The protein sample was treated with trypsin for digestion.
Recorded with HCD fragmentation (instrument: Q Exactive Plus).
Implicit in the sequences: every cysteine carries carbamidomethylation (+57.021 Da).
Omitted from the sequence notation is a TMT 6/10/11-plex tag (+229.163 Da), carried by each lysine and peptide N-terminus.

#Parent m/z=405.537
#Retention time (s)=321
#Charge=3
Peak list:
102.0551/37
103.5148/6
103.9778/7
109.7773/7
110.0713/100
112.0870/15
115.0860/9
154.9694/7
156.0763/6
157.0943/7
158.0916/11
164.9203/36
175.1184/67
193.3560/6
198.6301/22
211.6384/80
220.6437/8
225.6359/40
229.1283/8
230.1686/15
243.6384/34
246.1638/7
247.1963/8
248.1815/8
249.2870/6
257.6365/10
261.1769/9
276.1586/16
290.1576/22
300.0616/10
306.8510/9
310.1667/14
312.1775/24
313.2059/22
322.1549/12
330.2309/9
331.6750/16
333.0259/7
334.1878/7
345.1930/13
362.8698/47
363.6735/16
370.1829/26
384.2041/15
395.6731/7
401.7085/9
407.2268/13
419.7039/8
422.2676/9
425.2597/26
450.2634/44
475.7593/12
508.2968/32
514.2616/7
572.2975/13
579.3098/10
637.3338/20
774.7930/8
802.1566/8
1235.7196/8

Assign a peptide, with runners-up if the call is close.
M[+15.9949]HEM[+15.9949]LHR
Estimated confidence: near certain
Other possibilities: nothing close

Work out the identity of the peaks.
102.0551 imm(E), 110.0713 imm(H), 112.0870 imm(R-NH3), 158.0916 y1-NH3, 175.1184 y1, 230.1686 tag ion, 257.6365 b2 2+, 312.1775 y2, 322.1549 b3 2+, 384.2041 precursor-CH4SO 3+, 395.6731 b4 2+, 419.7039 y6 2+, 425.2597 y3, 450.2634 b2-CH4SO, 508.2968 y4-CH4SO, 514.2616 b2, 572.2975 y4, 579.3098 b3-CH4SO

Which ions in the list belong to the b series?
b2, b3 and b4.

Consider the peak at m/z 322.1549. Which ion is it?
m/z 322.1549 is b3 2+: the first 3 residues (MHE), charge 2+.

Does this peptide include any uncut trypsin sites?
Missed sites: 0.

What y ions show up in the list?
y1, y2, y3, y4 and y6.